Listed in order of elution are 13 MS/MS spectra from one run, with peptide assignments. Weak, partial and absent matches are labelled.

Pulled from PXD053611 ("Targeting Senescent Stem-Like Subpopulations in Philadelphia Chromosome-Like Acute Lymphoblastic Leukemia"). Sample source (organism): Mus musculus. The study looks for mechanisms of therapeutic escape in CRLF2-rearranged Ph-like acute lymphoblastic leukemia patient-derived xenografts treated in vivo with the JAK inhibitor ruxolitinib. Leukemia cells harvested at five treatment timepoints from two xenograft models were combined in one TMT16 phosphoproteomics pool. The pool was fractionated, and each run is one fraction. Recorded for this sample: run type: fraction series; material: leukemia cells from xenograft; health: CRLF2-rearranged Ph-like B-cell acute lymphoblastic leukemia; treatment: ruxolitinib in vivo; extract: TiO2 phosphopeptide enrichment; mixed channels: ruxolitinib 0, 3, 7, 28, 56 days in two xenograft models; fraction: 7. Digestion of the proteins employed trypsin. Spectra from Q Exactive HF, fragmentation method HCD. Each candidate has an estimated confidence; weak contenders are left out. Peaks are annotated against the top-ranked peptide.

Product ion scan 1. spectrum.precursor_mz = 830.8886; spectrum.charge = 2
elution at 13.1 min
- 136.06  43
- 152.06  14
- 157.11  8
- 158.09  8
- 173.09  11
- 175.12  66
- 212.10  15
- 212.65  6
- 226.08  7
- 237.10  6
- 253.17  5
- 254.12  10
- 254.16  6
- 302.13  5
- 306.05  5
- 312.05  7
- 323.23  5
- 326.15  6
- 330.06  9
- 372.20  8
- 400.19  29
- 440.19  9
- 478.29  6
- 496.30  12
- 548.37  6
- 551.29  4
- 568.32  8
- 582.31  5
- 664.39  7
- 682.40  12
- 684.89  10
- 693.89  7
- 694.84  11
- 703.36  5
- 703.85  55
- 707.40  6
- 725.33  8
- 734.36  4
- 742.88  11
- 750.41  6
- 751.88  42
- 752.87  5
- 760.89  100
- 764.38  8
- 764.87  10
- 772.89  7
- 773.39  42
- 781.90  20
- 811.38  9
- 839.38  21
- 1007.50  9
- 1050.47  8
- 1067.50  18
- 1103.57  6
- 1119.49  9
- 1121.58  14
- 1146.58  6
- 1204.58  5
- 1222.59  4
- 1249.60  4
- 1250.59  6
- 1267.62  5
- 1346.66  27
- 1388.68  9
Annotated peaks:
* 157.11 = y1-H2O
* 158.09 = y1-NH3
* 175.12 = y1
* 212.10 = int. PGG
* 226.08 = b2-H2O
* 326.15 = int. PNN
* 372.20 = a3
* 400.19 = b3
* 440.19 = int. PNNN
* 582.31 = y11-H3PO4(2+)
* 694.84 = b13-H3PO4(2+)
* 725.33 = b6
* 781.90 = prec-H3PO4(2+)
* 811.38 = a7
* 839.38 = b7
* 1050.47 = b10
* 1119.49 = b11-H3PO4
* 1388.68 = b13-H3PO4
Plausible peptides:
1) (ac)-SNRPNNNPGGS(ph)LRR 90%
PTMs: acetylation on the N-terminus and phosphorylation on S11
Elemental formula: C62H106N27O25P
Mass error: +2.1 ppm
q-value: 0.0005
Protein: E3 ubiquitin-protein ligase TRIP12 (Trip12, G5E870)
Protein positions: 2-15

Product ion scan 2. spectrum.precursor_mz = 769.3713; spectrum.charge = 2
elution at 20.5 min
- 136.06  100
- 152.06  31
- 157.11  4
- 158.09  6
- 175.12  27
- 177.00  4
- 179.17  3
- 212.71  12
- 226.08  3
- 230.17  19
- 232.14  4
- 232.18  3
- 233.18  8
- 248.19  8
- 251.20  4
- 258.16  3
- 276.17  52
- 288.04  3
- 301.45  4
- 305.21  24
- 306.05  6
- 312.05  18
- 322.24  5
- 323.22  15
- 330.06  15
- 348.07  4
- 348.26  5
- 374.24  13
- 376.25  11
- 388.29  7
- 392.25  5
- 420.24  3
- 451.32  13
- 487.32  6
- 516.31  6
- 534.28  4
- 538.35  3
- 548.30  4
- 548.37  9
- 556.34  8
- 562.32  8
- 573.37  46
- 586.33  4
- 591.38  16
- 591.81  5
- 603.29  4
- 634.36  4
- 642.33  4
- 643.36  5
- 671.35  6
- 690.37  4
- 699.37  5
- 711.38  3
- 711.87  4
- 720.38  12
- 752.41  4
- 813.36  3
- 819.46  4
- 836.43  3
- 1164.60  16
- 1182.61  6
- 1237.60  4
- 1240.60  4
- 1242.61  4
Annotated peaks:
* 157.11 = y1-H2O
* 158.09 = y1-NH3
* 175.12 = y1
* 258.16 = y2-H3PO4
* 305.21 = whole tag
* 348.26 = a1
* 376.25 = b1
* 562.32 = b3
* 591.81 = b8(2+)
* 720.38 = prec-H3PO4(2+)
* 819.46 = b5
* 1164.60 = b8-H2O
* 1182.61 = b8
Plausible peptides:
1) (tmtpro)-AGETRFTDT(ph)R 60%
2) (tmtpro)-AGETRFT(ph)DTR 35%
Protein: Elongation factor 2 (Eef2, P58252)
Protein positions: 51-60

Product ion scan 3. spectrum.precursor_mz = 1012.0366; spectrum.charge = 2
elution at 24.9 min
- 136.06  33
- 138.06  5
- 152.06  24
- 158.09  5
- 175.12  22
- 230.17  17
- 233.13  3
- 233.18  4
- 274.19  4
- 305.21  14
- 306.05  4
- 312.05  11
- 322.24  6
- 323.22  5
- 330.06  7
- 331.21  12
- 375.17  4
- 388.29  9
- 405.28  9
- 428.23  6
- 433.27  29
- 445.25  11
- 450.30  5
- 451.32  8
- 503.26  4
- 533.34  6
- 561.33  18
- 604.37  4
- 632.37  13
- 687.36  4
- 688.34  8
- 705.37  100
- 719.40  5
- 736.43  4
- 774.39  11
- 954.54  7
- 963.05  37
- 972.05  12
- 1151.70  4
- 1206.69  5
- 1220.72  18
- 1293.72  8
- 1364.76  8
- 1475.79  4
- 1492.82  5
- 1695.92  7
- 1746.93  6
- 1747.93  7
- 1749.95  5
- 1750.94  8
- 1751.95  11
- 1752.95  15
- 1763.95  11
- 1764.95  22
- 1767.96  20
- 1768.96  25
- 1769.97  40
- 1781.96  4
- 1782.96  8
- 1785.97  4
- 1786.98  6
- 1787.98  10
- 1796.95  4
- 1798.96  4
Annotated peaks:
* 158.09 = y1-NH3
* 175.12 = y1
* 274.19 = y2
* 305.21 = whole tag
* 331.21 = y3
* 375.17 = int. PYN
* 405.28 = a1
* 428.23 = y4-NH3
* 433.27 = b1
* 445.25 = y4
* 533.34 = a2
* 561.33 = b2
* 604.37 = a3
* 632.37 = b3
* 688.34 = y6-NH3
* 705.37 = y6
* 719.40 = b4
* 774.39 = y7-H3PO4
* 963.05 = prec-H3PO4(2+)
* 1151.70 = b5
* 1206.69 = y8-H3PO4
* 1220.72 = b6-H3PO4
* 1293.72 = y9-H3PO4
* 1364.76 = y10-H3PO4
* 1492.82 = y11-H3PO4
Plausible peptides:
1) (tmtpro)-QQASK(tmtpro)S(ph)PYNGVR 99%
PTMs: a TMTpro tag on the N-terminus, a TMTpro tag on K5 and phosphorylation on S6
Elemental formula: C72[13C]14H142N21[15N]4O28P
Mass error: +2.1 ppm
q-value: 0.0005
Protein: Cyclin-L1 (Ccnl1, Q52KE7)
Protein positions: 375-386

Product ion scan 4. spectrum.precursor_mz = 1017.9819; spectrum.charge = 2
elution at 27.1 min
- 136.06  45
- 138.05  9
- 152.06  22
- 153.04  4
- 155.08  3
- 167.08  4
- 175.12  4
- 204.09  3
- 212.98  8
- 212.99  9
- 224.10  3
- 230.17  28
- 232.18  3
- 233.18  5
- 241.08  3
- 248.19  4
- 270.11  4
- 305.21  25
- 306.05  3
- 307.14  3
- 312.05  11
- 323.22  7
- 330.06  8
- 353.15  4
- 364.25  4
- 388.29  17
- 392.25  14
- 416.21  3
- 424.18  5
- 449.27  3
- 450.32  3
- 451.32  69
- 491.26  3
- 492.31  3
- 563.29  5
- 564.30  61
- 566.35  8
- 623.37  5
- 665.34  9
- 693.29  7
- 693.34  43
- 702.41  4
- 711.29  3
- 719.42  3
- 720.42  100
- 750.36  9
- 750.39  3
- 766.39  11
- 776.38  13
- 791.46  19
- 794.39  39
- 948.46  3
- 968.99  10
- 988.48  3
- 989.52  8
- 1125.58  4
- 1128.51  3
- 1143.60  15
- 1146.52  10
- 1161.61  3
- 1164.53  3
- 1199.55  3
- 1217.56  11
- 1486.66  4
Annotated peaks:
* 155.08 = int. PG
* 270.11 = int. PGD
* 305.21 = whole tag
* 364.25 = a1
* 392.25 = b1
* 449.27 = b2
* 451.32 = y1
* 564.30 = b3
* 566.35 = y2
* 623.37 = y3
* 665.34 = a4
* 693.34 = b4
* 702.41 = y4-H2O
* 720.42 = y4
* 766.39 = a5
* 776.38 = b5-H2O
* 791.46 = y5
* 794.39 = b5
* 948.46 = b7
* 968.99 = prec-H3PO4(2+)
* 989.52 = y7-H3PO4
* 1143.60 = y9-H3PO4
* 1146.52 = b9-H3PO4
* 1217.56 = b10-H3PO4
* 1486.66 = b13-H3PO4
Plausible peptides:
1) (tmtpro)-SGDETPGS(ph)EAPGDK(tmtpro) 99%
PTMs: a TMTpro tag on the N-terminus, phosphorylation on S8 and a TMTpro tag on K14
Elemental formula: C69[13C]14H134N17[15N]4O35P
Mass error: +2.6 ppm
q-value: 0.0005

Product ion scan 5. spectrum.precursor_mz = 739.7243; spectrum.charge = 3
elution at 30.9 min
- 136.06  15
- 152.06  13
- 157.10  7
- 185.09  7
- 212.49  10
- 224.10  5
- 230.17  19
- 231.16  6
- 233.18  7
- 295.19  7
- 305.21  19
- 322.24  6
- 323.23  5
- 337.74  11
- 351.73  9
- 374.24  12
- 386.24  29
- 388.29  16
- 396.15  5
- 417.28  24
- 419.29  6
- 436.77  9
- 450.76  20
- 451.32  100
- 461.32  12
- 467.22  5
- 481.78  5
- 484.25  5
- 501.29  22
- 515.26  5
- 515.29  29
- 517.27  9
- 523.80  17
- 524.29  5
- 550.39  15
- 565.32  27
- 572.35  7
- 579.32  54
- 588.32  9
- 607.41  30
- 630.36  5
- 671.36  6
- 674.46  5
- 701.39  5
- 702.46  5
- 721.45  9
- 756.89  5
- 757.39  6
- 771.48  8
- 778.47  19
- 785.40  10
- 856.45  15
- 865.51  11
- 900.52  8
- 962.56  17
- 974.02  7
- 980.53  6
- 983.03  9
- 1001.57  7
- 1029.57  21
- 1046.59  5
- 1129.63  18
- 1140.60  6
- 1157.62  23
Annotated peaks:
* 157.10 = int. GV
* 185.09 = int. PS
* 231.16 = b1(2+)
* 295.19 = b2(2+)
* 305.21 = whole tag
* 351.73 = b3(2+)
* 386.24 = b4-H3PO4(2+)
* 450.76 = b5-H3PO4(2+)
* 451.32 = y1
* 461.32 = b1
* 481.78 = y7(2+)
* 515.29 = b6-H3PO4(2+)
* 550.39 = y2
* 572.35 = b2-NH3
* 579.32 = b7-H3PO4(2+)
* 607.41 = y3
* 671.36 = b9-H3PO4(2+)
* 674.46 = a3
* 702.46 = b3
* 721.45 = y4
* 756.89 = b11-H3PO4(2+)
* 757.39 = b11-H3PO4(2+) 13C
* 771.48 = b4-H3PO4
* 778.47 = y5
* 785.40 = b12-H3PO4(2+)
* 865.51 = y6
* 900.52 = b5-H3PO4
* 962.56 = y7
* 1029.57 = b6-H3PO4
* 1157.62 = b7-H3PO4
Plausible peptides:
1) (tmtpro)-RQLS(ph)EEQPSGNGVK(tmtpro) 99%
PTMs: a TMTpro tag on the N-terminus, phosphorylation on S4 and a TMTpro tag on K14
Elemental formula: C78[13C]14H156N23[15N]4O33P
Mass error: +2.8 ppm
Protein: mRNA (2'-O-methyladenosine-N(6)-)-methyltransferase (Pcif1, P59114)
Protein positions: 113-126

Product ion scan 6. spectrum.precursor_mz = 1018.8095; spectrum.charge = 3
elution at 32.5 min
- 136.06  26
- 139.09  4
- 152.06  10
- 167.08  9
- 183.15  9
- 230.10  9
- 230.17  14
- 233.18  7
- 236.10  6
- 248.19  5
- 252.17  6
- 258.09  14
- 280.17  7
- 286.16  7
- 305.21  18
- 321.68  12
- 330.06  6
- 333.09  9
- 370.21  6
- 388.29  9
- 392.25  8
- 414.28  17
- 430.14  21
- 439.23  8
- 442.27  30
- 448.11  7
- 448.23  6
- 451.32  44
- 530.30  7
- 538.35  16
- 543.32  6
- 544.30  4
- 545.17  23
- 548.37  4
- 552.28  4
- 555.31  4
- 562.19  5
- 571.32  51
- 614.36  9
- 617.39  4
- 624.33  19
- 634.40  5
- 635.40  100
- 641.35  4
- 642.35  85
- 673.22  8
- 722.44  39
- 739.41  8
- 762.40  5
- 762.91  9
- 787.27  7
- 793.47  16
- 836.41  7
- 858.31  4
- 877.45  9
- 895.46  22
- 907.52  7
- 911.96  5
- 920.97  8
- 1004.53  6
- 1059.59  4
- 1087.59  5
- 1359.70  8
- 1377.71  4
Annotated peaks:
* 230.10 = int. PC(cam)-CO
* 258.09 = int. PC(cam)
* 286.16 = b2(2+)
* 305.21 = whole tag
* 321.68 = b3(2+)
* 333.09 = int. C(cam)GD
* 370.21 = b4(2+)
* 414.28 = a1
* 430.14 = int. PC(cam)GD
* 442.27 = b1
* 448.11 = int. C(cam)GDD
* 448.23 = b6-H3PO4(2+)
* 451.32 = y1
* 538.35 = y2
* 543.32 = a2
* 545.17 = int. PC(cam)GDD
* 571.32 = b2
* 614.36 = a3
* 617.39 = y3-H2O
* 635.40 = y3
* 642.35 = b3
* 673.22 = int. PC(cam)GDDQ
* 722.44 = y4
* 739.41 = b4
* 793.47 = y5
* 895.46 = b6-H3PO4
* 907.52 = y6
* 1377.71 = b11-H3PO4
Plausible peptides:
1) (tmtpro)-HEAPSS(ph)PLSGQPC(cam)GDDQNASPSK(tmtpro) 80%
2) (tmtpro)-HEAPS(ph)SPLSGQPC(cam)GDDQNASPSK(tmtpro) 15%
Protein: Nuclear receptor corepressor 1 (Ncor1, Q60974)
Protein positions: 153-175

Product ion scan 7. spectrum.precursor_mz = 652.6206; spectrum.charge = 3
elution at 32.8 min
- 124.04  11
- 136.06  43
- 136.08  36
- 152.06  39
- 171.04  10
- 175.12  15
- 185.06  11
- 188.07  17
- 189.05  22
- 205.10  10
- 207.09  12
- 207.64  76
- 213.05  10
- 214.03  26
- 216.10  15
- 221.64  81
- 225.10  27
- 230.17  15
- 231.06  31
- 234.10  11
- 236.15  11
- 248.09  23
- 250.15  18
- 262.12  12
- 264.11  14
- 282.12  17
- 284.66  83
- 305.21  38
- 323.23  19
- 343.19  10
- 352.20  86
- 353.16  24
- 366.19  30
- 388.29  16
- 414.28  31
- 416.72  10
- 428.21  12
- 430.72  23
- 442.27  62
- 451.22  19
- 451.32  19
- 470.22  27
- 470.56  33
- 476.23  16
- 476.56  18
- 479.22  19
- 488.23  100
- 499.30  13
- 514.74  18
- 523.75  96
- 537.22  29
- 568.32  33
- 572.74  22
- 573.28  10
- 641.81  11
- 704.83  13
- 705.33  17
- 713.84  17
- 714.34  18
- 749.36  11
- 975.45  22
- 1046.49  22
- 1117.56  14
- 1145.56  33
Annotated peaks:
* 136.08 = Y immonium
* 216.10 = int. SGA
* 221.64 = b1(2+)
* 231.06 = y2-H2O
* 250.15 = b2(2+)
* 264.11 = int. HSG-H2O
* 282.12 = int. HSG
* 284.66 = b3-H3PO4(2+)
* 305.21 = whole tag
* 353.16 = int. HSGA
* 366.19 = b4-H3PO4(2+)
* 414.28 = a1
* 430.72 = b5-H3PO4(2+)
* 442.27 = b1
* 499.30 = b2
* 568.32 = b3-H3PO4
Plausible peptides:
1) (tmtpro)-HGS(ph)YENAVHSGALDD 75%
2) none of these 25%

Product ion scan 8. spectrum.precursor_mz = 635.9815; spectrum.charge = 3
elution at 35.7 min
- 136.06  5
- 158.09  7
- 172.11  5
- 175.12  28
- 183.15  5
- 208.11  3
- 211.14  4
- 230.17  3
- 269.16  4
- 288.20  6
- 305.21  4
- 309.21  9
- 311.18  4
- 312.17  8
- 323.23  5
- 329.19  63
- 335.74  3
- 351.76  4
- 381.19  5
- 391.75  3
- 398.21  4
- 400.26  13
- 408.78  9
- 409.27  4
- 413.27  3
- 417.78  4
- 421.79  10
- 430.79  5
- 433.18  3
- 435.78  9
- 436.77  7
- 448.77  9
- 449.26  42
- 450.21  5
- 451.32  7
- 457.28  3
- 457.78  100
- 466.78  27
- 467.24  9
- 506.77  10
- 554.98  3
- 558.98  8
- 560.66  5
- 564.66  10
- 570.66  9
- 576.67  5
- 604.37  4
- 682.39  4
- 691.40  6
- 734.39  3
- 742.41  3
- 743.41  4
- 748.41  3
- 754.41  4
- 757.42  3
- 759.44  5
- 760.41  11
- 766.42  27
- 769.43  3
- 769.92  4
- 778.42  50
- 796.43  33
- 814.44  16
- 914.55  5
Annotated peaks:
* 158.09 = y1-NH3
* 175.12 = y1
* 183.15 = int. PL-CO
* 211.14 = int. PL
* 305.21 = whole tag
* 309.21 = b2(2+)
* 311.18 = y3-H2O
* 312.17 = y3-NH3
* 329.19 = y3
* 398.21 = y4-H3PO4
* 400.26 = b4-H3PO4(2+)
* 457.78 = b5-H3PO4(2+)
* 506.77 = b5(2+)
* 796.43 = y8-H3PO4
* 914.55 = b5-H3PO4
Plausible peptides:
1) (tmtpro)-RRIS(ph)DPLTSS(ph)PGR 95%
PTMs: a TMTpro tag on the N-terminus, phosphorylation on S4 and phosphorylation on S10
Elemental formula: C67[13C]7H131N23[15N]2O29P2
Mass error: +1.6 ppm
Protein: DNA replication licensing factor MCM2 (Mcm2, P97310)
Protein positions: 18-30

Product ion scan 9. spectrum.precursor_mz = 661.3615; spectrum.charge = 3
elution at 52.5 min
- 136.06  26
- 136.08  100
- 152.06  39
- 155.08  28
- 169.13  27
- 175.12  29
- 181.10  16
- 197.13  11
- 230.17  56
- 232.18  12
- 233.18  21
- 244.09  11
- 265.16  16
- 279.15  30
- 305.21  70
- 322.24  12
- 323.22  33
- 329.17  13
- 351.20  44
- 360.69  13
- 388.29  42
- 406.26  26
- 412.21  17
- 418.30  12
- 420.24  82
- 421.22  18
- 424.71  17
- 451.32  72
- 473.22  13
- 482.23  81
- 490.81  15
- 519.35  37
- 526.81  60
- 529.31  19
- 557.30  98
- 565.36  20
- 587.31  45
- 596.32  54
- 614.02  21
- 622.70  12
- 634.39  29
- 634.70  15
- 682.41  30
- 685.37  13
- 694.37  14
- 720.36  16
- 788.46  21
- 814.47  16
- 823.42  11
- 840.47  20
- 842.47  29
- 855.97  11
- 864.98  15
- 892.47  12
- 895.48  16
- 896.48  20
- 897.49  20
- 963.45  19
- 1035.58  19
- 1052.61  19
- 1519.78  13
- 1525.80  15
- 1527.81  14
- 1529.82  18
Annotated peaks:
* 136.08 = Y immonium
* 305.21 = whole tag
* 406.26 = b1
* 451.32 = y1
* 519.35 = b2
* 526.81 = b6(2+)
* 565.36 = y2
* 634.39 = y3-H3PO4
* 682.41 = b3
* 1035.58 = b6-NH3
* 1052.61 = b6
Plausible peptides:
1) (tmtpro)-TIYVRDPTS(ph)NK(tmtpro) 95%
PTMs: a TMTpro tag on the N-terminus, phosphorylation on S9 and a TMTpro tag on K11
Elemental formula: C72[13C]14H143N18[15N]4O28P
Mass error: +4.8 ppm
Protein: Tyrosine-protein kinase Lyn (Lyn, P25911)
Protein positions: 30-40

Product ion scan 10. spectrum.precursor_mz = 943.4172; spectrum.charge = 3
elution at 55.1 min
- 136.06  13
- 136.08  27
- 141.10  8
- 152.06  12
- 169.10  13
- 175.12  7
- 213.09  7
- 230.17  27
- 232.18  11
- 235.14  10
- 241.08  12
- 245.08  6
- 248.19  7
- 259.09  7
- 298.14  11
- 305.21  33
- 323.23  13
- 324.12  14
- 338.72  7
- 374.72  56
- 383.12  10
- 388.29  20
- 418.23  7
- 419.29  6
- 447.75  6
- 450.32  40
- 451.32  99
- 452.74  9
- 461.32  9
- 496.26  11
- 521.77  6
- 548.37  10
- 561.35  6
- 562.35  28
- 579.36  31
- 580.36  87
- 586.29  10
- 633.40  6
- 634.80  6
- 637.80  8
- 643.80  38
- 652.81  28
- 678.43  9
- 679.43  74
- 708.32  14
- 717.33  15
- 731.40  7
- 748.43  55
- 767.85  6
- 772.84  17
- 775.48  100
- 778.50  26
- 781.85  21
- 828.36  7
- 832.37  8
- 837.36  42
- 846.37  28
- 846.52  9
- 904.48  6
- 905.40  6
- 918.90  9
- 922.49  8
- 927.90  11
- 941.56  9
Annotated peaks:
* 136.08 = Y immonium
* 241.08 = int. EE-H2O
* 245.08 = int. ED
* 259.09 = int. EE
* 305.21 = whole tag
* 374.72 = b4(2+)
* 418.23 = b5(2+)
* 451.32 = y1
* 452.74 = b6-H2O(2+)
* 461.32 = b1
* 496.26 = b7-H3PO4(2+)
* 562.35 = y2-H2O
* 580.36 = y2
* 633.40 = b3
* 679.43 = y3
* 731.40 = b4-NH3
* 748.43 = b4
* 778.50 = y4
* 904.48 = b6-H2O
* 922.49 = b6
* 941.56 = y5
Plausible peptides:
1) (tmtpro)-RTADSSS(ph)S(ph)EDEEEYVVEK(tmtpro) 45%
2) (tmtpro)-RTADSS(ph)SS(ph)EDEEEYVVEK(tmtpro) 40%
3) (tmtpro)-RTADSS(ph)S(ph)SEDEEEYVVEK(tmtpro) 5%
Protein: Chromobox protein homolog 5 (Cbx5, Q61686)
Protein positions: 7-24

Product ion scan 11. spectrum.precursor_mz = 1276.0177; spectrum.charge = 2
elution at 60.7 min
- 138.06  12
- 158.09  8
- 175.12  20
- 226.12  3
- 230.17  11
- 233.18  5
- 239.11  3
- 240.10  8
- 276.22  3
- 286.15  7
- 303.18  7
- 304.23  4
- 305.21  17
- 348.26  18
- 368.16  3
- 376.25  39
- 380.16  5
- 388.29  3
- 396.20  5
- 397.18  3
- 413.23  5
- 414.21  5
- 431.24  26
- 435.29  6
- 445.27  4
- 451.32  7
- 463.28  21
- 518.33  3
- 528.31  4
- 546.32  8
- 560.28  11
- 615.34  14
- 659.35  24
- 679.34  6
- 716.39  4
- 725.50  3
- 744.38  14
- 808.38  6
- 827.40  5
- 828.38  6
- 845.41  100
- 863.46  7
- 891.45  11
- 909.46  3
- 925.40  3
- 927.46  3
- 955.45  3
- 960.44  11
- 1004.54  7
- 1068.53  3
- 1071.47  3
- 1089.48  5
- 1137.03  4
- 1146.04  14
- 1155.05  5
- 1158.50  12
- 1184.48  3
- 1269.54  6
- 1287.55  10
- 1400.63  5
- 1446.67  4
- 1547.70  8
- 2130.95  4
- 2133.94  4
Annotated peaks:
* 158.09 = y1-NH3
* 175.12 = y1
* 286.15 = y2-NH3
* 303.18 = y2
* 305.21 = whole tag
* 348.26 = a1
* 376.25 = b1
* 413.23 = y3-H2O
* 414.21 = y3-NH3
* 431.24 = y3
* 435.29 = a2
* 445.27 = b2-H2O
* 463.28 = b2
* 546.32 = b3-CH4SO
* 560.28 = y4
* 659.35 = y5
* 679.34 = b4-H3PO4
* 808.38 = b5-H3PO4
* 827.40 = y7-H2O
* 828.38 = y7-NH3
* 845.41 = y7
* 955.45 = b6-H3PO4
* 960.44 = y8
* 1068.53 = b7-H3PO4
* 1071.47 = y9-H2O
* 1089.48 = y9
* 1158.50 = y10-H3PO4
* 1287.55 = y11-H3PO4
* 1400.63 = y12-H3PO4
* 1547.70 = y13-H3PO4
Plausible peptides:
1) (tmtpro)-ASM(ox)S(ph)EFLES(ph)EDGEVEQQR 95%
PTMs: a TMTpro tag on the N-terminus, oxidation on M3, phosphorylation on S4 and phosphorylation on S9
Elemental formula: C92[13C]7H158N24[15N]2O46P2S
Mass error: +0.5 ppm
Protein: Polycomb protein Suz12 (Suz12, Q80U70)
Protein positions: 540-557

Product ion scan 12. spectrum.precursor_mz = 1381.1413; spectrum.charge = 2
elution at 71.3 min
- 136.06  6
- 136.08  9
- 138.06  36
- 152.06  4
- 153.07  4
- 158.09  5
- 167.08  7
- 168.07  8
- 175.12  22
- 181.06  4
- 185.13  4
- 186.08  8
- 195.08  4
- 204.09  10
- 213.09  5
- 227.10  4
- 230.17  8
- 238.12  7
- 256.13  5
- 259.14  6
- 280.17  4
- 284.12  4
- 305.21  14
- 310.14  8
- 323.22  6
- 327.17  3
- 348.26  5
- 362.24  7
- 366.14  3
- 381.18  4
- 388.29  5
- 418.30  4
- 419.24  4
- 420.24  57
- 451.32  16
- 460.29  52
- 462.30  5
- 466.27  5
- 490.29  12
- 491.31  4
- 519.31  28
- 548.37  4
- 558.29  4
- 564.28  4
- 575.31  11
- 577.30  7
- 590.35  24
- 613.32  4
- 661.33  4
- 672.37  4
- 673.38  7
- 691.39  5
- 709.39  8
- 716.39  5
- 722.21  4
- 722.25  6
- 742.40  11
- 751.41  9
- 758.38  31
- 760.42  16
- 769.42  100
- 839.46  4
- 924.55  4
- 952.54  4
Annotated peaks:
* 158.09 = y1-NH3
* 175.12 = y1
* 185.13 = int. AL
* 213.09 = int. PD
* 259.14 = y2-NH3
* 284.12 = int. PDA
* 305.21 = whole tag
* 310.14 = int. PPD
* 381.18 = int. PPDA
* 420.24 = b1
* 460.29 = y4
* 491.31 = a2
* 519.31 = b2
* 558.29 = y5-NH3
* 575.31 = y5
* 590.35 = b3
* 672.37 = y6
* 673.38 = b4-H2O
* 691.39 = b4
* 751.41 = y7-H2O
* 760.42 = b5-H3PO4
* 769.42 = y7
Plausible peptides:
1) (tmtpro)-DVATS(ph)PISPTENNTT(ph)PPDALTR 50%
2) (tmtpro)-DVATS(ph)PIS(ph)PTENNTTPPDALTR 20%
3) (tmtpro)-DVATSPIS(ph)PTENNTT(ph)PPDALTR 5%
4) (tmtpro)-DVATS(ph)PISPT(ph)ENNTTPPDALTR 5%
5) none of these 20%

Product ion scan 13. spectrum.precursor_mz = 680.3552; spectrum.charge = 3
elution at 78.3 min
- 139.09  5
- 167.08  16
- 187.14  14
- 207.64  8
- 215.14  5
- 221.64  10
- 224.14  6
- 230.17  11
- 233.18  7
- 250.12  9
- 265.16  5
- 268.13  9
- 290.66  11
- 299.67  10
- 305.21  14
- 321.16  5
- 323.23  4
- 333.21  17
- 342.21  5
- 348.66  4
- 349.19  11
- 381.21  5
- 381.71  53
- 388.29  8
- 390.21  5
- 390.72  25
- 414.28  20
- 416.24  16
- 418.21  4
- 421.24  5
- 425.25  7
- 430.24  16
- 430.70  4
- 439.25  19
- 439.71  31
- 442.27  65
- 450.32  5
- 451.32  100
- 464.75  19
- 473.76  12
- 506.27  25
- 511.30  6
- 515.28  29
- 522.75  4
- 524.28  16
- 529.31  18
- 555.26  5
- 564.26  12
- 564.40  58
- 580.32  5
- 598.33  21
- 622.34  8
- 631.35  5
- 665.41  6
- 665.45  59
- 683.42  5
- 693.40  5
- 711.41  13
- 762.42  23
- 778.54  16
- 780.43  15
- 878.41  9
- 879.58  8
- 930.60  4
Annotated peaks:
* 187.14 = int. TL-CO
* 215.14 = int. TL
* 221.64 = b1(2+)
* 265.16 = b2(2+)
* 299.67 = b3-H3PO4(2+)
* 305.21 = whole tag
* 348.66 = b3(2+)
* 414.28 = a1
* 439.71 = b5-H3PO4(2+)
* 442.27 = b1
* 451.32 = y1
* 511.30 = b2-H2O
* 529.31 = b2
* 564.40 = y2
* 598.33 = b3-H3PO4
* 665.45 = y3
* 711.41 = b4-H3PO4
* 778.54 = y4
* 878.41 = b5-H3PO4
* 879.58 = y5
Plausible peptides:
1) (tmtpro)-HSS(ph)IS(ph)PSTLTLK(tmtpro) 98%
PTMs: a TMTpro tag on the N-terminus, phosphorylation on S3, phosphorylation on S5 and a TMTpro tag on K12
Elemental formula: C71[13C]14H147N17[15N]4O31P2
Mass error: +1.9 ppm
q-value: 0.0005
Protein: Cyclin-dependent kinase 13 (Cdk13, Q69ZA1)
Protein positions: 436-447